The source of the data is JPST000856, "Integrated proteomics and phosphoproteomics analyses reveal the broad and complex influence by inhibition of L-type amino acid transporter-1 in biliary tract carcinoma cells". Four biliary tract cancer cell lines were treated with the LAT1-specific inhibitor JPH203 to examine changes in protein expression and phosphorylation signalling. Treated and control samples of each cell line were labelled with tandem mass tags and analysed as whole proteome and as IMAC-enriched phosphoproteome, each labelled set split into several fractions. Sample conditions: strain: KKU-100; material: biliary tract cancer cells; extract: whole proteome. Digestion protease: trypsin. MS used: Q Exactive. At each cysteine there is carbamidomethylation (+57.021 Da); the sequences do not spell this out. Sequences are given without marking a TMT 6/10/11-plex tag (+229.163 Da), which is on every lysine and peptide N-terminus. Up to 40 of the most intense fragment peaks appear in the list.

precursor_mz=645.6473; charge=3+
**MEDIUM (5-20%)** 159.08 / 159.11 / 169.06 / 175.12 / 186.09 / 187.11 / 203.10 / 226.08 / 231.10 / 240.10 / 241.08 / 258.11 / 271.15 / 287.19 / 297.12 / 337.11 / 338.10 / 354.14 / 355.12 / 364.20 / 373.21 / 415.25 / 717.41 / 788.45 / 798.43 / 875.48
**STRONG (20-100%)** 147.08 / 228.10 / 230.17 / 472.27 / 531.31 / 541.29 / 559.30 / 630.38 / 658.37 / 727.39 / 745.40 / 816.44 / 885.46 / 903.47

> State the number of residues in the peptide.
17 residues.

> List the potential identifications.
{"GQGSVSASVTEGQQNEQ": "near certain"}

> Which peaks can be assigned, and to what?
147.08: y1+ | 159.08: int. SA | 159.11: int. SV-CO | 186.09: int. QG | 187.11: int. SV | 203.10: int. TE-CO | 230.17: tag ion | 231.10: int. TE | 258.11: y2-H2O+ | 287.19: b1+ | 415.25: b2+ | 472.27: b3+ | 531.31: a4+ | 541.29: b4-H2O+ | 559.30: b4+ | 630.38: a5+ | 658.37: b5+ | 717.41: a6+ | 727.39: b6-H2O+ | 745.40: b6+ | 788.45: a7+ | 798.43: b7-H2O+ | 816.44: b7+ | 875.48: a8+ | 885.46: b8-H2O+ | 903.47: b8+